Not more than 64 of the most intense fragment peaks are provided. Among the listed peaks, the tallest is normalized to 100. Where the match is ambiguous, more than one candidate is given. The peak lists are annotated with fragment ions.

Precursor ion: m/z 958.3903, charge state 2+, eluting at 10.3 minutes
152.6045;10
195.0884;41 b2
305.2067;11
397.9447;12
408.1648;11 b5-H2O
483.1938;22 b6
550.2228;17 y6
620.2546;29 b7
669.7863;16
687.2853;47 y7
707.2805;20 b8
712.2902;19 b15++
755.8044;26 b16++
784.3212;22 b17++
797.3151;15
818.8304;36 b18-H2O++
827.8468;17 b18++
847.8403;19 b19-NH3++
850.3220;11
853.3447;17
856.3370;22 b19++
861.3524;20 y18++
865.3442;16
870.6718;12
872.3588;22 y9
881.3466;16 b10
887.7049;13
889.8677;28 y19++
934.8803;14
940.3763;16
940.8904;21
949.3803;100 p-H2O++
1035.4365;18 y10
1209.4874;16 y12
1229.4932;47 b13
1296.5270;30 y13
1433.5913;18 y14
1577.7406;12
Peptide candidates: {"HGSGSGHSSSYGQHGSGSGW": 0.99}
Chemical formula: C78H106N28O30
Mass error: +1.6 ppm
Intensity explained: 77%
Backbone bonds with an ion: 14 of 19
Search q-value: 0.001
Protein match: Hornerin (HRNR, Q86YZ3)
Taxon: Homo sapiens
Neutral mass: 1914.766 Da
Specificity: one end was not made by the enzyme
Order not shown by the fragments: S3-G6, G12-Q13

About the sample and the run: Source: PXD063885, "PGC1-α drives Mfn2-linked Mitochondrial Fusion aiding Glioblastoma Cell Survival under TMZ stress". Species of origin: Homo sapiens. The proteins had been digested by trypsin. Instrument: Orbitrap Exploris 240, HCD.